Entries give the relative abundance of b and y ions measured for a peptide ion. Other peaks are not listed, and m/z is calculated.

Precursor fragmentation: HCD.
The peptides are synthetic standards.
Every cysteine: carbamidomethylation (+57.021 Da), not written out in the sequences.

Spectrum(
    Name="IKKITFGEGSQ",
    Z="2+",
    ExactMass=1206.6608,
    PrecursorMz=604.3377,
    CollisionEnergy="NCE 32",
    moz=np.array([147.076,234.108,291.130,370.281,420.173,477.194,531.303,584.413,624.262,731.481,788.503,917.545,974.567,1061.599]),
    rel_int=np.array([999,380,150,50,40,120,40,210,140,160,40,160,50,130]),
    ann=["y1","y2","y3","b3","y4","y5","b10^2","b5","y6","b6","b7","b8","b9","b10"]
)

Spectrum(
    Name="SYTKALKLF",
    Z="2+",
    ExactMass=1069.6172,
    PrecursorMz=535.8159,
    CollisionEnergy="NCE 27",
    moz=np.array([166.086,251.103,279.170,352.150,360.244,396.734,407.265,410.768,453.276,480.245,492.300,520.349,551.282,591.386,664.366,719.481,792.461,820.529,905.545]),
    rel_int=np.array([611,680,777,250,111,55,291,860,888,83,278,222,305,555,597,486,555,999,250]),
    ann=["y1","b2","y2","b3","y6^2","b7^2","y3","y7^2","b8^2","b4","y8^2","y4","b5","y5","b6","y6","b7","y7","b8"]
)

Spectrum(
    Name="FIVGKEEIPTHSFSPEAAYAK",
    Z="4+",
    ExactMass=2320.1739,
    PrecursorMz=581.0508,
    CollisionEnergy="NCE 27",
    moz=np.array([147.113,218.150,261.160,360.228,375.195,381.213,402.219,418.711,452.250,469.230,523.287,524.940,557.291,604.291,626.340,635.651,652.330,654.658,654.815,669.856,687.681,703.341,725.376,725.697,743.390,749.383,759.883,786.906,803.430,824.404,836.415,888.926,899.954,916.514,935.473,981.484,983.483,1070.515]),
    rel_int=np.array([33,54,228,11,163,65,11,11,76,11,174,22,33,98,11,65,65,185,11,22,999,315,119,152,22,119,33,174,130,33,76,76,54,33,11,33,54,65]),
    ann=["y1","y2","b2","b3","y7^2","y3","b7^2","y8^2","y4","y13^3","y5","b14^3","b15^3","y11^2","b11^2","y17^3","y6","y18^3","y12^2","b12^2","y19^3","y13^2","y20^3","b20^3","b13^2","y7","y14^2","b14^2","b7","y15^2","y8","y16^2","b16^2","b8","b17^2","y18^2","y9","y10"]
)

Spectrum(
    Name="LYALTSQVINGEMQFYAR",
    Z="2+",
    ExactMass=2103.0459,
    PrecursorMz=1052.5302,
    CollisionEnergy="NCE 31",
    moz=np.array([175.119,246.156,277.155,348.192,409.219,556.288,684.346,815.387,876.483,944.429,1001.451,1115.494,1228.578,1327.646,1455.705,1542.737,1643.785,1756.869,1827.906]),
    rel_int=np.array([250,120,549,779,140,140,110,230,40,90,370,849,999,659,350,460,420,50,50]),
    ann=["y1","y2","b2","b3","y3","y4","y5","y6","b8","y7","y8","y9","y10","y11","y12","y13","y14","y15","y16"]
)